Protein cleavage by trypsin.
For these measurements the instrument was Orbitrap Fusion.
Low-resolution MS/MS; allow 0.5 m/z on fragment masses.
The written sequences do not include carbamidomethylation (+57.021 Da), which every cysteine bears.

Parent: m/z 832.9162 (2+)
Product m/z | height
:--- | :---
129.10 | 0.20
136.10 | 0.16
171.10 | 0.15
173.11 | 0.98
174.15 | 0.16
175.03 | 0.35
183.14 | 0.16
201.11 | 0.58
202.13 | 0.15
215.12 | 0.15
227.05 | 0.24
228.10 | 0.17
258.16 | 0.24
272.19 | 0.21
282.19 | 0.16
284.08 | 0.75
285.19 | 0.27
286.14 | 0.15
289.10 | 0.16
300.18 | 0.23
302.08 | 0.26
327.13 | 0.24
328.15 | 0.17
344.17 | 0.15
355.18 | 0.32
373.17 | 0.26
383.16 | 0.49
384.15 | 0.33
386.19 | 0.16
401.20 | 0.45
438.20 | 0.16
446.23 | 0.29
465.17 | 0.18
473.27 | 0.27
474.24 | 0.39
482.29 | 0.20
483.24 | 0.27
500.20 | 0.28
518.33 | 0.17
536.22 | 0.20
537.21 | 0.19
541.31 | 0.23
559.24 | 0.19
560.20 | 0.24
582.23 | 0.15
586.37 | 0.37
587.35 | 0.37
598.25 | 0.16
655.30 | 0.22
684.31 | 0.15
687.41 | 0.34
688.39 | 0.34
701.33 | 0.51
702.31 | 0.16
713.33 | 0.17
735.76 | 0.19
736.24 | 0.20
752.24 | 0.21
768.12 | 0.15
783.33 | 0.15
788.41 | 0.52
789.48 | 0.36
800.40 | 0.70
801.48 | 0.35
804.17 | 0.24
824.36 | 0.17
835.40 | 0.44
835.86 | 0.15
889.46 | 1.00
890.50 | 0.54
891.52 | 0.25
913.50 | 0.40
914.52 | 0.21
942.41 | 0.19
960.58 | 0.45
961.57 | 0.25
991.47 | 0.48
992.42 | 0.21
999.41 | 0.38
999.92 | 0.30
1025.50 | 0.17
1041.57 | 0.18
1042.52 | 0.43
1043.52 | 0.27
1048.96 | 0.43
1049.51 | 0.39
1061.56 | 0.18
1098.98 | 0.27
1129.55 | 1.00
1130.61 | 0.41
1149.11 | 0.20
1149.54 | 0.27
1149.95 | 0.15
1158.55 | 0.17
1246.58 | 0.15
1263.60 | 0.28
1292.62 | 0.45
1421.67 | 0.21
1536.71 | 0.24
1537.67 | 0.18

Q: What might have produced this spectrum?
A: KDEYSELVNIANNR
How sure: 99%
Could also be: none

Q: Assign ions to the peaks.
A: 1129.55 is y10 | 800.40 is y7 | 701.33 is y6 | 401.20 is y7(2+) | 1292.62 is y11 | 1042.52 is y9 | 1130.61 is y10 13C | 913.50 is y8 | 474.24 is y4 | 801.48 is y7 13C | 175.03 is y1 | 355.18 is b3-18 | 1043.52 is y9 13C | 373.17 is b3 | 227.05 is b2-17 | 1536.71 is y13 | 1421.67 is y12 | 914.52 is y8 13C | 752.24 is b6 | 536.22 is b4 | 1537.67 is y13 13C | 1025.50 is y9-17 | 289.10 is y2 | 136.10 is immonium Y | 702.31 is y6 13C | 386.19 is y3-17 | 684.31 is y6-17 | 783.33 is y7-17

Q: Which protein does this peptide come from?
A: Oxidoreductase-like (Tery_4981, Q10V29), residues 102 to 115.

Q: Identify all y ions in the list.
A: y1, y2, y4, y6, y7, y8, y9, y10, y11, y12 and y13.

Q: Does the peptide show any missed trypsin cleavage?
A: The peptide has 1, after K1.